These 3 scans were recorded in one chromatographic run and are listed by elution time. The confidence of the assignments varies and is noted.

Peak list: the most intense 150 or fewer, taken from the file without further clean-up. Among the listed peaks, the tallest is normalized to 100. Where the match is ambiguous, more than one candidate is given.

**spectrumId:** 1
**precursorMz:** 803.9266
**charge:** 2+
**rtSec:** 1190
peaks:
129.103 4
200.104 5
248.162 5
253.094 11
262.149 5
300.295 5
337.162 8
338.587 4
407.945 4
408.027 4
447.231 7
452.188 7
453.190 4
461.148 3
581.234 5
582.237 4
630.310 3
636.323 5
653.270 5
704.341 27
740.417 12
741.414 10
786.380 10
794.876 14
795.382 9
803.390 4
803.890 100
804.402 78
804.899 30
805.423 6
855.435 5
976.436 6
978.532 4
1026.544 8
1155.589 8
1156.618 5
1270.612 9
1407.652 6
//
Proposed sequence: no peptide assigned

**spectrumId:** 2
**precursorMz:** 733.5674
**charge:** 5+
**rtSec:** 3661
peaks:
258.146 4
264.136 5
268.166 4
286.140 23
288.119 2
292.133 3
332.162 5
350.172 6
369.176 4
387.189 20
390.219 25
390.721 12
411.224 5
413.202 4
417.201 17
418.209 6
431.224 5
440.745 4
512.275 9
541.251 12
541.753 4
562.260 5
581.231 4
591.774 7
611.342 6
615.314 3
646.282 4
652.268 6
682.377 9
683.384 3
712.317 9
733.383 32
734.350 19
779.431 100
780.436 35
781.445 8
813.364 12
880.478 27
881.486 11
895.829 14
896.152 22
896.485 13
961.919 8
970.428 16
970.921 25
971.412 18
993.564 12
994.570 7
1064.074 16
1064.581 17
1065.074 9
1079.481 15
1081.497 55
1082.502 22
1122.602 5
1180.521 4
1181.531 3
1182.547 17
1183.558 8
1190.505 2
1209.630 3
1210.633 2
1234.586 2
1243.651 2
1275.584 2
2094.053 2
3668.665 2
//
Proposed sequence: unidentified

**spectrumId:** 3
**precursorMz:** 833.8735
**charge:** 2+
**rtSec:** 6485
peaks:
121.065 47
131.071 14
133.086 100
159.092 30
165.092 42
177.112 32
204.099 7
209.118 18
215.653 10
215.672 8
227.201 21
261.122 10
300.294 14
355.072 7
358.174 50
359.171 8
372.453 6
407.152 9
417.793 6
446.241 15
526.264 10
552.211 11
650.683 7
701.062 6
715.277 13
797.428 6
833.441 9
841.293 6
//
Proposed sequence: no peptide assigned

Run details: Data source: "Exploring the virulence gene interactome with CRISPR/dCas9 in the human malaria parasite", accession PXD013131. The sample is from Plasmodium falciparum 3D7. Sample conditions: strain: 3D7. The digestion used trypsin. Mass spectrometer: Q Exactive HF-X. Fragmentation method: HCD.